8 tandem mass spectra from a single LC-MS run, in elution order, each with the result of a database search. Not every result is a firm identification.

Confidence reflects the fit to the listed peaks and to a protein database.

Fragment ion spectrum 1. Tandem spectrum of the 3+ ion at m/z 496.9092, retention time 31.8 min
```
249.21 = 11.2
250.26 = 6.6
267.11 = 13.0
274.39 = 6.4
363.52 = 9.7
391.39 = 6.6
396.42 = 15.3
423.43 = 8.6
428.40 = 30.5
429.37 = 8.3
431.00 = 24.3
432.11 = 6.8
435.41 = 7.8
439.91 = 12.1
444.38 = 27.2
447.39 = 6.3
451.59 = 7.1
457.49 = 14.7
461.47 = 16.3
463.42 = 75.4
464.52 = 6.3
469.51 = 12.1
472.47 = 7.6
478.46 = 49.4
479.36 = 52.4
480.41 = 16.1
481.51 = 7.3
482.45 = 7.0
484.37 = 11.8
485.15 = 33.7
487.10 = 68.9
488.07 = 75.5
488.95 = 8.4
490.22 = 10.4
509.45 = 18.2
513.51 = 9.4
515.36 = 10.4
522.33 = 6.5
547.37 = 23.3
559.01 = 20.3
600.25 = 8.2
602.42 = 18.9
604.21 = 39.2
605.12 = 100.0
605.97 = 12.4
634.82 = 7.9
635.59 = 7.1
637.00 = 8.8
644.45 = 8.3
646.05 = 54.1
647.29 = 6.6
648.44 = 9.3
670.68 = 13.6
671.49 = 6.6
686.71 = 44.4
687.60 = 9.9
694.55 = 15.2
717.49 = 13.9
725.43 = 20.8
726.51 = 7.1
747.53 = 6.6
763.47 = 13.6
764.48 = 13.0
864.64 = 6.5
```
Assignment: unidentified

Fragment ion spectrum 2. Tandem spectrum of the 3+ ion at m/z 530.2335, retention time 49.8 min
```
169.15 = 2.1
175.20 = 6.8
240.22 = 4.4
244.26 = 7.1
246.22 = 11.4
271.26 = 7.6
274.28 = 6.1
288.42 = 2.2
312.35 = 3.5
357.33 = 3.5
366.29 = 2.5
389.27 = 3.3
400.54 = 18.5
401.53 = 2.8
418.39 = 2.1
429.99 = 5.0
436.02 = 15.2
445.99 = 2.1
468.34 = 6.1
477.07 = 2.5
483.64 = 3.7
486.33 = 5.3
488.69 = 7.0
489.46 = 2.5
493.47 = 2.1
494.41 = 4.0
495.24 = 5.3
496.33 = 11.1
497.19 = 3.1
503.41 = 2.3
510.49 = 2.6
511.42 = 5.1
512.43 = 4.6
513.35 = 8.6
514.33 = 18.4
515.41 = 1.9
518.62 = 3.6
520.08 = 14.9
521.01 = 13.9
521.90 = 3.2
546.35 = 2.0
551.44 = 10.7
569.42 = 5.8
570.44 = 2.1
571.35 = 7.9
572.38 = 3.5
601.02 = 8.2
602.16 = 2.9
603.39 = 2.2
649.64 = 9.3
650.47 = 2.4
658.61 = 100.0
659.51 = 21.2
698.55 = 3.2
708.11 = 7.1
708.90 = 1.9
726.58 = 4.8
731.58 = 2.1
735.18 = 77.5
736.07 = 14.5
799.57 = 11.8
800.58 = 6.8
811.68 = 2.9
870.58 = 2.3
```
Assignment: C(+71.04)VDVNEC(+57.02)ETGVHR, 75%
Fragment ions:
```
169.15 = 2.1 unknown
175.20 = 6.8 y1
240.22 = 4.4 unknown
244.26 = 7.1 unknown
246.22 = 11.4 a2
271.26 = 7.6 unknown
274.28 = 6.1 b2
288.42 = 2.2 unknown
312.35 = 3.5 y2
357.33 = 3.5 unknown
366.29 = 2.5 unknown
389.27 = 3.3 b3
400.54 = 18.5 unknown
401.53 = 2.8 unknown
418.39 = 2.1 unknown
429.99 = 5.0 y7 2+
436.02 = 15.2 unknown
445.99 = 2.1 unknown
468.34 = 6.1 y4
477.07 = 2.5 unknown
483.64 = 3.7 unknown
486.33 = 5.3 unknown
488.69 = 7.0 unknown
489.46 = 2.5 unknown
493.47 = 2.1 unknown
494.41 = 4.0 y8 2+
495.24 = 5.3 unknown
496.33 = 11.1 unknown
497.19 = 3.1 unknown
503.41 = 2.3 unknown
510.49 = 2.6 unknown
511.42 = 5.1 unknown
512.43 = 4.6 unknown
513.35 = 8.6 unknown
514.33 = 18.4 unknown
515.41 = 1.9 unknown
518.62 = 3.6 unknown
520.08 = 14.9 unknown
521.01 = 13.9 unknown
521.90 = 3.2 unknown
546.35 = 2.0 unknown
551.44 = 10.7 y9 2+ or y5-H2O
569.42 = 5.8 y5
570.44 = 2.1 y5 iso1
571.35 = 7.9 unknown
572.38 = 3.5 unknown
601.02 = 8.2 y10 2+
602.16 = 2.9 unknown
603.39 = 2.2 unknown
649.64 = 9.3 y11-H2O 2+
650.47 = 2.4 unknown
658.61 = 100.0 y11 2+
659.51 = 21.2 unknown
698.55 = 3.2 y6
708.11 = 7.1 unknown
708.90 = 1.9 unknown
726.58 = 4.8 unknown
731.58 = 2.1 unknown
735.18 = 77.5 unknown
736.07 = 14.5 unknown
799.57 = 11.8 unknown
800.58 = 6.8 unknown
811.68 = 2.9 unknown
870.58 = 2.3 unknown
```

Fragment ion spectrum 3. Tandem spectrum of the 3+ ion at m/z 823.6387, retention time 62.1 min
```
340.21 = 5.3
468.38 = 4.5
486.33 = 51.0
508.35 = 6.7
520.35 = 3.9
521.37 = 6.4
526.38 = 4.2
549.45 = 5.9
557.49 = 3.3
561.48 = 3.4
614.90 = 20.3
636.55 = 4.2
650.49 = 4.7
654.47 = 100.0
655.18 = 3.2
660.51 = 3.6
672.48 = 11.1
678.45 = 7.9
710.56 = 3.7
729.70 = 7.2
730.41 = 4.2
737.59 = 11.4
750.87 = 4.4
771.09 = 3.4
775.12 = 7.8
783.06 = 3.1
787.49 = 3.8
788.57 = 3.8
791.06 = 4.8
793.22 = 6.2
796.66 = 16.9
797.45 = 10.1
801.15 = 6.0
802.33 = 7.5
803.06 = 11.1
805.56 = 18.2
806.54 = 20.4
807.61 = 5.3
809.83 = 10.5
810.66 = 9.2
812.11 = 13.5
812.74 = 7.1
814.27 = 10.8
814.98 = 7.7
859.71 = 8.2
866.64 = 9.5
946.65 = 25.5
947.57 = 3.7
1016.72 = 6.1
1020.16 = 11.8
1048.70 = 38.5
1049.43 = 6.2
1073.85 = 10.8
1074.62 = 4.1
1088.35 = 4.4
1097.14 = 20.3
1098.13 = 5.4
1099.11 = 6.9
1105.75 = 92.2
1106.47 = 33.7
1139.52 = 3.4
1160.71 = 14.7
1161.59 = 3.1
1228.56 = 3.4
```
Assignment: C(+57.02)VNGM(+15.99)C(+71.04)VC(+57.02)DDGYTGEDC(+57.02)RDR, 40%
Fragment ions:
```
340.21 = 5.3 unknown
468.38 = 4.5 unknown
486.33 = 51.0 unknown
508.35 = 6.7 unknown
520.35 = 3.9 unknown
521.37 = 6.4 unknown
526.38 = 4.2 unknown
549.45 = 5.9 unknown
557.49 = 3.3 unknown
561.48 = 3.4 unknown
614.90 = 20.3 y10 2+
636.55 = 4.2 unknown
650.49 = 4.7 unknown
654.47 = 100.0 unknown
655.18 = 3.2 unknown
660.51 = 3.6 unknown
672.48 = 11.1 y11 2+
678.45 = 7.9 unknown
710.56 = 3.7 unknown
729.70 = 7.2 y12 2+
730.41 = 4.2 unknown
737.59 = 11.4 y18 3+
750.87 = 4.4 unknown
771.09 = 3.4 unknown
775.12 = 7.8 unknown
783.06 = 3.1 unknown
787.49 = 3.8 unknown
788.57 = 3.8 unknown
791.06 = 4.8 unknown
793.22 = 6.2 unknown
796.66 = 16.9 unknown
797.45 = 10.1 unknown
801.15 = 6.0 unknown
802.33 = 7.5 unknown
803.06 = 11.1 unknown
805.56 = 18.2 unknown
806.54 = 20.4 unknown
807.61 = 5.3 unknown
809.83 = 10.5 y13 2+
810.66 = 9.2 unknown
812.11 = 13.5 unknown
812.74 = 7.1 unknown
814.27 = 10.8 unknown
814.98 = 7.7 unknown
859.71 = 8.2 y14 2+
866.64 = 9.5 unknown
946.65 = 25.5 y15 2+
947.57 = 3.7 unknown
1016.72 = 6.1 unknown
1020.16 = 11.8 y16 2+
1048.70 = 38.5 y17 2+
1049.43 = 6.2 unknown
1073.85 = 10.8 unknown
1074.62 = 4.1 unknown
1088.35 = 4.4 unknown
1097.14 = 20.3 unknown
1098.13 = 5.4 unknown
1099.11 = 6.9 unknown
1105.75 = 92.2 y18 2+
1106.47 = 33.7 unknown
1139.52 = 3.4 unknown
1160.71 = 14.7 unknown
1161.59 = 3.1 unknown
1228.56 = 3.4 y10
```

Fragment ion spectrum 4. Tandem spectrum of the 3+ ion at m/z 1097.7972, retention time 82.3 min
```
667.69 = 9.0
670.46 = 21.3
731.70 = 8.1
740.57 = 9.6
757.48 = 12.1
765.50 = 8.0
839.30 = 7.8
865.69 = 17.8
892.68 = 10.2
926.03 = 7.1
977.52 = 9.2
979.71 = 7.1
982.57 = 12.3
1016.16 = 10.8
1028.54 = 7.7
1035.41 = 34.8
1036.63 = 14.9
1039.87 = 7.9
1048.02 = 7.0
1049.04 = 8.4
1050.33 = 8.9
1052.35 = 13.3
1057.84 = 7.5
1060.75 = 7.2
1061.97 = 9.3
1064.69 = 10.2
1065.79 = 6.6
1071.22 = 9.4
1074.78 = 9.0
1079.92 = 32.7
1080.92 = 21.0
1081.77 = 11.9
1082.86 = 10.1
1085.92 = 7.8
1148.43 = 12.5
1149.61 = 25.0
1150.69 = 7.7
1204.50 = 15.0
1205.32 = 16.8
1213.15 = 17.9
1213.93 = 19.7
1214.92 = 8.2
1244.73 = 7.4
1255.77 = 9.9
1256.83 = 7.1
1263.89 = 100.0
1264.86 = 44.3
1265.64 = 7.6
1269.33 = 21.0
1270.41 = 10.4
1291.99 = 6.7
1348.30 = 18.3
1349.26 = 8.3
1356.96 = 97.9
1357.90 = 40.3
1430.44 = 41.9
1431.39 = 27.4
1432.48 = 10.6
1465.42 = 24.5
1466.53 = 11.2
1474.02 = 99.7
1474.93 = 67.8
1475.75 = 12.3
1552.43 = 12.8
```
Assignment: STGVSFWTQDSDEN(+0.98)EQEQQSDTEEGSNKK, 35% / STGVSFWTQDSDENEQ(+0.98)EQQSDTEEGSNKK, 15% / STGVSFWTQ(+0.98)DSDENEQEQQSDTEEGSNKK, 15% / STGVSFWTQDSDENEQEQ(+0.98)QSDTEEGSNKK, 10%
The doubt is over which residue is modified.
Fragment ions (first sequence):
```
667.69 = 9.0 unknown
670.46 = 21.3 unknown
731.70 = 8.1 unknown
740.57 = 9.6 y13 2+
757.48 = 12.1 unknown
765.50 = 8.0 b7
839.30 = 7.8 unknown
865.69 = 17.8 unknown
892.68 = 10.2 y8
926.03 = 7.1 unknown
977.52 = 9.2 unknown
979.71 = 7.1 unknown
982.57 = 12.3 unknown
1016.16 = 10.8 unknown
1028.54 = 7.7 unknown
1035.41 = 34.8 b18 2+ or y27 3+
1036.63 = 14.9 unknown
1039.87 = 7.9 unknown
1048.02 = 7.0 unknown
1049.04 = 8.4 unknown
1050.33 = 8.9 unknown
1052.35 = 13.3 unknown
1057.84 = 7.5 unknown
1060.75 = 7.2 unknown
1061.97 = 9.3 unknown
1064.69 = 10.2 unknown
1065.79 = 6.6 unknown
1071.22 = 9.4 unknown
1074.78 = 9.0 unknown
1079.92 = 32.7 unknown
1080.92 = 21.0 unknown
1081.77 = 11.9 unknown
1082.86 = 10.1 unknown
1085.92 = 7.8 unknown
1148.43 = 12.5 unknown
1149.61 = 25.0 y20 2+
1150.69 = 7.7 unknown
1204.50 = 15.0 y11-H2O or y21-H2O 2+
1205.32 = 16.8 unknown
1213.15 = 17.9 unknown
1213.93 = 19.7 y21 2+
1214.92 = 8.2 unknown
1244.73 = 7.4 unknown
1255.77 = 9.9 unknown
1256.83 = 7.1 unknown
1263.89 = 100.0 y22 2+
1264.86 = 44.3 unknown
1265.64 = 7.6 unknown
1269.33 = 21.0 unknown
1270.41 = 10.4 unknown
1291.99 = 6.7 unknown
1348.30 = 18.3 unknown
1349.26 = 8.3 unknown
1356.96 = 97.9 y23 2+
1357.90 = 40.3 unknown
1430.44 = 41.9 y24 2+
1431.39 = 27.4 unknown
1432.48 = 10.6 unknown
1465.42 = 24.5 unknown
1466.53 = 11.2 unknown
1474.02 = 99.7 y25 2+
1474.93 = 67.8 unknown
1475.75 = 12.3 unknown
1552.43 = 12.8 y27 2+
```

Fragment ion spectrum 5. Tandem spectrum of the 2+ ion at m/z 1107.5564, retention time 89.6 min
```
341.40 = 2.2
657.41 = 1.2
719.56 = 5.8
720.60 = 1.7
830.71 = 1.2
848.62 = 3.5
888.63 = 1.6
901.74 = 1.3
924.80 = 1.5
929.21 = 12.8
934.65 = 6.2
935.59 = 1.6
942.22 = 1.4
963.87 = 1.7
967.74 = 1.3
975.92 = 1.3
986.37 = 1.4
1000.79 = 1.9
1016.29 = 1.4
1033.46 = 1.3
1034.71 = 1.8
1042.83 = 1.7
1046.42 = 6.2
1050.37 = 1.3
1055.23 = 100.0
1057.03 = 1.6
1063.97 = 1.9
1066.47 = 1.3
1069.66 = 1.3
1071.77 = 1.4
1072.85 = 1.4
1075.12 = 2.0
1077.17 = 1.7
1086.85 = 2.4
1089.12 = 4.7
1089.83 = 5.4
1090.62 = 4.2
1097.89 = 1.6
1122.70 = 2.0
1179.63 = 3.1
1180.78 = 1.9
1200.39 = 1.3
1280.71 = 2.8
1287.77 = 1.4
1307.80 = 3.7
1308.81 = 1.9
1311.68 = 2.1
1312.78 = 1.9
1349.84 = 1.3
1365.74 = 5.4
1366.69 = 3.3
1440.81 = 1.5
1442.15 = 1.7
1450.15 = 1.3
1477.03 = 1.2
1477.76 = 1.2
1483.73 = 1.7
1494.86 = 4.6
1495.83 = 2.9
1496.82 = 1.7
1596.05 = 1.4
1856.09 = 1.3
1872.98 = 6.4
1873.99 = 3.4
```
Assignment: NVFEETSVKSEDEPPALPPK via the M+1 peak, 90%
Molecular formula: C98H153N23O35
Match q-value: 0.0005
Protein's organism: Homo sapiens
Fragment ions:
```
341.40 = 2.2 y3
657.41 = 1.2 unknown
719.56 = 5.8 y7
720.60 = 1.7 y7 iso1
830.71 = 1.2 unknown
848.62 = 3.5 y8
888.63 = 1.6 unknown
901.74 = 1.3 unknown
924.80 = 1.5 unknown
929.21 = 12.8 unknown
934.65 = 6.2 unknown
935.59 = 1.6 unknown
942.22 = 1.4 unknown
963.87 = 1.7 unknown
967.74 = 1.3 unknown
975.92 = 1.3 unknown
986.37 = 1.4 unknown
1000.79 = 1.9 unknown
1016.29 = 1.4 unknown
1033.46 = 1.3 unknown
1034.71 = 1.8 unknown
1042.83 = 1.7 unknown
1046.42 = 6.2 unknown
1050.37 = 1.3 unknown
1055.23 = 100.0 unknown
1057.03 = 1.6 unknown
1063.97 = 1.9 unknown
1066.47 = 1.3 unknown
1069.66 = 1.3 unknown
1071.77 = 1.4 unknown
1072.85 = 1.4 unknown
1075.12 = 2.0 unknown
1077.17 = 1.7 unknown
1086.85 = 2.4 unknown
1089.12 = 4.7 unknown
1089.83 = 5.4 unknown
1090.62 = 4.2 unknown
1097.89 = 1.6 unknown
1122.70 = 2.0 unknown
1179.63 = 3.1 y11
1180.78 = 1.9 y11 iso1
1200.39 = 1.3 unknown
1280.71 = 2.8 unknown
1287.77 = 1.4 unknown
1307.80 = 3.7 y12
1308.81 = 1.9 y12 iso1
1311.68 = 2.1 unknown
1312.78 = 1.9 unknown
1349.84 = 1.3 unknown
1365.74 = 5.4 b12
1366.69 = 3.3 b12 iso1
1440.81 = 1.5 unknown
1442.15 = 1.7 unknown
1450.15 = 1.3 unknown
1477.03 = 1.2 unknown
1477.76 = 1.2 unknown
1483.73 = 1.7 unknown
1494.86 = 4.6 b13
1495.83 = 2.9 b13 iso1
1496.82 = 1.7 unknown
1596.05 = 1.4 unknown
1856.09 = 1.3 unknown
1872.98 = 6.4 b17
1873.99 = 3.4 b17 iso1
```

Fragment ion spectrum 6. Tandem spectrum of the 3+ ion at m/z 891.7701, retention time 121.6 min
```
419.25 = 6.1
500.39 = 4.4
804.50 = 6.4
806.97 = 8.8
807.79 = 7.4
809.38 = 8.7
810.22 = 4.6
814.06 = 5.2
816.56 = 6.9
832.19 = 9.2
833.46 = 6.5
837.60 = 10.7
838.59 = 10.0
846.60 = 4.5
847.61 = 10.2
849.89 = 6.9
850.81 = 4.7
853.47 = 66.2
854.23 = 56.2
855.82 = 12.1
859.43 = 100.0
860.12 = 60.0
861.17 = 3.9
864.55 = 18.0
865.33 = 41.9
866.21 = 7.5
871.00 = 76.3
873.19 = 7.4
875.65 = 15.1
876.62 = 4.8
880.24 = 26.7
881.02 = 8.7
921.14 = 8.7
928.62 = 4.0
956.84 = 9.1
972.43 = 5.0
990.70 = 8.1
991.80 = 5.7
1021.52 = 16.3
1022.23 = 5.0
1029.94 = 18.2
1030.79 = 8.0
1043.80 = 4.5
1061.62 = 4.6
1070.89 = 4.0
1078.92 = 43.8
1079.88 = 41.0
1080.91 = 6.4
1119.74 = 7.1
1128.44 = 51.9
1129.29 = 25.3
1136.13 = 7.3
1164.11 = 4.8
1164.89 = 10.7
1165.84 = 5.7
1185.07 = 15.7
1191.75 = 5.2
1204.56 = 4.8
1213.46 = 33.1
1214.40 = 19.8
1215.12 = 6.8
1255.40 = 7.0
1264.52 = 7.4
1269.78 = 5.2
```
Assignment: M(+15.99)TGLVDEAIDTKS(+79.97)LLDASEEAIKK, 70% / M(+15.99)TGLVDEAIDTKSLLDAS(+79.97)EEAIKK, 10% / M(+15.99)TGLVDEAIDT(+79.97)KSLLDASEEAIKK, 5%
The doubt is over which residue is modified.
Protein's organism: Homo sapiens
Fragment ions (first sequence):
```
419.25 = 6.1 b4
500.39 = 4.4 unknown
804.50 = 6.4 y7
806.97 = 8.8 y14 2+
807.79 = 7.4 unknown
809.38 = 8.7 y22 3+
810.22 = 4.6 unknown
814.06 = 5.2 unknown
816.56 = 6.9 unknown
832.19 = 9.2 unknown
833.46 = 6.5 unknown
837.60 = 10.7 unknown
838.59 = 10.0 unknown
846.60 = 4.5 unknown
847.61 = 10.2 unknown
849.89 = 6.9 unknown
850.81 = 4.7 unknown
853.47 = 66.2 unknown
854.23 = 56.2 unknown
855.82 = 12.1 unknown
859.43 = 100.0 parent-H3PO4 3+
860.12 = 60.0 unknown
861.17 = 3.9 unknown
864.55 = 18.0 y15 2+
865.33 = 41.9 unknown
866.21 = 7.5 unknown
871.00 = 76.3 unknown
873.19 = 7.4 unknown
875.65 = 15.1 y8
876.62 = 4.8 y8 iso1
880.24 = 26.7 unknown
881.02 = 8.7 unknown
921.14 = 8.7 y16 2+
928.62 = 4.0 unknown
956.84 = 9.1 y17 2+
972.43 = 5.0 unknown
990.70 = 8.1 y9
991.80 = 5.7 y9 iso1
1021.52 = 16.3 unknown
1022.23 = 5.0 unknown
1029.94 = 18.2 unknown
1030.79 = 8.0 unknown
1043.80 = 4.5 unknown
1061.62 = 4.6 b10
1070.89 = 4.0 unknown
1078.92 = 43.8 y19 2+
1079.88 = 41.0 unknown
1080.91 = 6.4 unknown
1119.74 = 7.1 unknown
1128.44 = 51.9 y20 2+
1129.29 = 25.3 unknown
1136.13 = 7.3 unknown
1164.11 = 4.8 y22-H3PO4 2+
1164.89 = 10.7 unknown
1165.84 = 5.7 unknown
1185.07 = 15.7 y21 2+
1191.75 = 5.2 unknown
1204.56 = 4.8 unknown
1213.46 = 33.1 y22 2+
1214.40 = 19.8 unknown
1215.12 = 6.8 unknown
1255.40 = 7.0 unknown
1264.52 = 7.4 unknown
1269.78 = 5.2 unknown
```

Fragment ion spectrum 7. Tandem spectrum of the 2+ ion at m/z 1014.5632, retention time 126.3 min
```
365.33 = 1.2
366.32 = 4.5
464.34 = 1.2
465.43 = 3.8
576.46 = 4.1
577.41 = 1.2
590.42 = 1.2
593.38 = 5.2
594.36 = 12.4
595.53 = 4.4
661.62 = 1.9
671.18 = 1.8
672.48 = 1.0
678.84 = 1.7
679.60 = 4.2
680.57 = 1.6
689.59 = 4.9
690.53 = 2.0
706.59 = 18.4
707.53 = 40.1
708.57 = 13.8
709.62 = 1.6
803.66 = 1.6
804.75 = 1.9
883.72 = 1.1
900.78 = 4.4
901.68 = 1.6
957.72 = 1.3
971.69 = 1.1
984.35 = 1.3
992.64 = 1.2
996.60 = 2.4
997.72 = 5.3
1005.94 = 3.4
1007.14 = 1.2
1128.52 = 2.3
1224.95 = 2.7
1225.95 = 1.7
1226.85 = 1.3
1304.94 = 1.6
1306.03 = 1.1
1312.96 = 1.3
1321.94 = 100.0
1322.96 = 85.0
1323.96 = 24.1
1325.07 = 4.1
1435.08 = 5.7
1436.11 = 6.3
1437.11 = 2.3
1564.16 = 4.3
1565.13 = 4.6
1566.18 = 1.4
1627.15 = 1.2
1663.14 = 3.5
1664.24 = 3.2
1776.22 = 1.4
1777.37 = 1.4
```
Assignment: N(+0.98)HLVEIPPNLPSSLVELR, 75%
Fragment ions:
```
365.33 = 1.2 unknown
366.32 = 4.5 b3
464.34 = 1.2 unknown
465.43 = 3.8 b4
576.46 = 4.1 b5-H2O
577.41 = 1.2 unknown
590.42 = 1.2 unknown
593.38 = 5.2 unknown
594.36 = 12.4 b5
595.53 = 4.4 b5 iso1
661.62 = 1.9 unknown
671.18 = 1.8 unknown
672.48 = 1.0 unknown
678.84 = 1.7 unknown
679.60 = 4.2 a6
680.57 = 1.6 unknown
689.59 = 4.9 b6-H2O
690.53 = 2.0 unknown
706.59 = 18.4 unknown
707.53 = 40.1 b6
708.57 = 13.8 b6 iso1
709.62 = 1.6 unknown
803.66 = 1.6 y7
804.75 = 1.9 unknown
883.72 = 1.1 unknown
900.78 = 4.4 y8
901.68 = 1.6 unknown
957.72 = 1.3 unknown
971.69 = 1.1 unknown
984.35 = 1.3 unknown
992.64 = 1.2 unknown
996.60 = 2.4 y9-NH3
997.72 = 5.3 b9-H2O
1005.94 = 3.4 parent-H2O 2+
1007.14 = 1.2 unknown
1128.52 = 2.3 unknown
1224.95 = 2.7 y11
1225.95 = 1.7 unknown
1226.85 = 1.3 unknown
1304.94 = 1.6 unknown
1306.03 = 1.1 unknown
1312.96 = 1.3 unknown
1321.94 = 100.0 y12
1322.96 = 85.0 y12 iso1
1323.96 = 24.1 unknown
1325.07 = 4.1 unknown
1435.08 = 5.7 y13
1436.11 = 6.3 y13 iso1
1437.11 = 2.3 unknown
1564.16 = 4.3 y14
1565.13 = 4.6 y14 iso1
1566.18 = 1.4 unknown
1627.15 = 1.2 unknown
1663.14 = 3.5 y15
1664.24 = 3.2 y15 iso1
1776.22 = 1.4 unknown
1777.37 = 1.4 unknown
```

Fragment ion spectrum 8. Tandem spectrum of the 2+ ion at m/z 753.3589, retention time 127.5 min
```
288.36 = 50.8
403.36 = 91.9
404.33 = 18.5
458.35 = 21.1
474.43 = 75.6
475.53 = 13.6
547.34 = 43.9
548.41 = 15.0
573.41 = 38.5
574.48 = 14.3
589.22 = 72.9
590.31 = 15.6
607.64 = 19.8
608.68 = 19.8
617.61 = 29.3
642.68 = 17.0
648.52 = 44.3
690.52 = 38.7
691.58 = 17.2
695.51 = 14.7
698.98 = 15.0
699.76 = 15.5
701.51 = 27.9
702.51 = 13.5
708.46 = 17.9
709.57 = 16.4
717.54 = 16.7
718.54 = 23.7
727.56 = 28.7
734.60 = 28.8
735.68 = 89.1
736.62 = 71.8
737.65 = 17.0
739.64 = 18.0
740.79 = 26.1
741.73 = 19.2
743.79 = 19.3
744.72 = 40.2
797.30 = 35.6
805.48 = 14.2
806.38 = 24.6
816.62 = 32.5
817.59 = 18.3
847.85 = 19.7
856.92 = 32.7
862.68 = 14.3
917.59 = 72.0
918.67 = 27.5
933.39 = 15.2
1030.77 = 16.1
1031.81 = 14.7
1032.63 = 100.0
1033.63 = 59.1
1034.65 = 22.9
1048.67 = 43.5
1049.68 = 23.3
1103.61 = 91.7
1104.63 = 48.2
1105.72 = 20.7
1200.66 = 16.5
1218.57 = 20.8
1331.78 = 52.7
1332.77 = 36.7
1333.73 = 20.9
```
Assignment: (+27.99)-MLGQMTDQVADLR, 90%
Molecular formula: C61H104N18O22S2
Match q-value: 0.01
Protein's organism: Homo sapiens
Fragment ions:
```
288.36 = 50.8 y2
403.36 = 91.9 y3
404.33 = 18.5 y3 iso1
458.35 = 21.1 b4
474.43 = 75.6 y4
475.53 = 13.6 y4 iso1
547.34 = 43.9 unknown
548.41 = 15.0 unknown
573.41 = 38.5 y5
574.48 = 14.3 y5 iso1
589.22 = 72.9 y10 2+ or b5
590.31 = 15.6 unknown
607.64 = 19.8 unknown
608.68 = 19.8 unknown
617.61 = 29.3 y11 2+
642.68 = 17.0 unknown
648.52 = 44.3 unknown
690.52 = 38.7 b6
691.58 = 17.2 b6 iso1
695.51 = 14.7 unknown
698.98 = 15.0 unknown
699.76 = 15.5 unknown
701.51 = 27.9 y6
702.51 = 13.5 y6 iso1
708.46 = 17.9 unknown
709.57 = 16.4 unknown
717.54 = 16.7 unknown
718.54 = 23.7 unknown
727.56 = 28.7 unknown
734.60 = 28.8 unknown
735.68 = 89.1 unknown
736.62 = 71.8 unknown
737.65 = 17.0 unknown
739.64 = 18.0 unknown
740.79 = 26.1 unknown
741.73 = 19.2 unknown
743.79 = 19.3 unknown
744.72 = 40.2 parent-H2O 2+
797.30 = 35.6 unknown
805.48 = 14.2 b7
806.38 = 24.6 unknown
816.62 = 32.5 y7
817.59 = 18.3 y7 iso1
847.85 = 19.7 unknown
856.92 = 32.7 unknown
862.68 = 14.3 unknown
917.59 = 72.0 y8
918.67 = 27.5 y8 iso1
933.39 = 15.2 b8
1030.77 = 16.1 unknown
1031.81 = 14.7 unknown
1032.63 = 100.0 b9
1033.63 = 59.1 b9 iso1
1034.65 = 22.9 unknown
1048.67 = 43.5 y9
1049.68 = 23.3 y9 iso1
1103.61 = 91.7 b10
1104.63 = 48.2 b10 iso1
1105.72 = 20.7 unknown
1200.66 = 16.5 b11-H2O
1218.57 = 20.8 b11
1331.78 = 52.7 b12
1332.77 = 36.7 b12 iso1
1333.73 = 20.9 unknown
```

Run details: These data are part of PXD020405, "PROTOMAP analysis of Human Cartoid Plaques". The sample under study is from Homo sapiens. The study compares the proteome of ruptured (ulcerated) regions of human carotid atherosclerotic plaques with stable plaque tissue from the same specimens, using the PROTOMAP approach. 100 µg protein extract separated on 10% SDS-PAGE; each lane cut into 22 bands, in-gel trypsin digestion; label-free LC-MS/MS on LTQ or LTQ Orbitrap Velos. The sample: material: carotid atherosclerotic plaque tissue; clinical group: carotid atherosclerosis; method: SDS-PAGE in-gel tryptic digest, label-free LC-MS/MS; fraction: gel band 4. Proteolytic enzyme: trypsin. Ion dissociation was performed by CID. Fragment tolerance: 0.5 m/z.